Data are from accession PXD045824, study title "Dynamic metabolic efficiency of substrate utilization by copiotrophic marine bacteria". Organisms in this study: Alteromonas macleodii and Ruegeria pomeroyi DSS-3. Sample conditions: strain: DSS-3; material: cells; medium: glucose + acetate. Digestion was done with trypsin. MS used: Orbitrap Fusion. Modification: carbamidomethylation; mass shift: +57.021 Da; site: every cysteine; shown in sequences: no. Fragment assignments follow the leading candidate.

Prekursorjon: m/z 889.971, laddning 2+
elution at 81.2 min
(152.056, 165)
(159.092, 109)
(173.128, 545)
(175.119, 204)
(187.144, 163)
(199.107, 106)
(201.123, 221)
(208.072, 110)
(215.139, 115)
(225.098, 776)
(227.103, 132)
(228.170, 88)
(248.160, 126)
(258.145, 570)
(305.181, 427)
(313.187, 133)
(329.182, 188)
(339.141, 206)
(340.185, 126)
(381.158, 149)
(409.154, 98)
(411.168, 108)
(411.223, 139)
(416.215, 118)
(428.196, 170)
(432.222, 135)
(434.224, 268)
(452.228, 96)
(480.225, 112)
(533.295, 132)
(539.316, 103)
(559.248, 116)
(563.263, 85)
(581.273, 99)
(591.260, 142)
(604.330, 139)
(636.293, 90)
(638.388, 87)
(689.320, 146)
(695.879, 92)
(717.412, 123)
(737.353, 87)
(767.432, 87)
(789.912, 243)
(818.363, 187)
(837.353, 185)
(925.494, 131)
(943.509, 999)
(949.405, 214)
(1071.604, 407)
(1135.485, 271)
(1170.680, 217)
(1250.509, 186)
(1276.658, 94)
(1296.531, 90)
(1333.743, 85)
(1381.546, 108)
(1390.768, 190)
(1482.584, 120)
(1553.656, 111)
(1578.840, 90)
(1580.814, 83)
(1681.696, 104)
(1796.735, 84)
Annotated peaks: [(248.160, "y2 +TK"), (305.181, "y3 +G"), (434.224, "y4 +E"), (533.295, "y5 +V"), (604.330, "y6 +A"), (717.412, "y7 +L"), (943.509, "y9 +PE"), (1071.604, "y10 +K"), (1170.680, "y11 +V"), (1333.743, "y12 +Y"), (1390.768, "y13 +G"), (695.879, "y13++"), (789.912, "y15++ +GM"), (201.123, "b2 +SI"), (258.145, "b3 +G"), (416.215, "y4-H2O"), (925.494, "y9-H2O"), (428.196, "b5-H2O"), (591.260, "b6-H2O"), (173.128, "a2"), (199.107, "PE-CO internal"), (227.103, "PE internal"), (228.170, "VK internal"), (340.185, "PEL internal"), (409.154, "GMGY internal"), (411.223, "PELA internal")]
Suggested sequence: SIGMGYVKPELAVEGTK, confident, 99%
Modifications: none | Calculated monoisotopic mass: 1777.9284 Da | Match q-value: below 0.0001 | From protein: Aminomethyl transferase family protein (SPO0635, Q5LVR5) | Position in protein: 788-804 | Taxon: Ruegeria pomeroyi
Likely interfering peptide: SHNIGEVHDGAATMDWMEQEQER/3 at m/z 890.71, with y1 175.119, b2 225.098, b3 339.141, y3 432.222, b4 452.228, y5 689.320, b7 737.353, y6 818.363, y7 949.405, y8 1135.485, y9 1250.509, y10 1381.546, y14 1681.696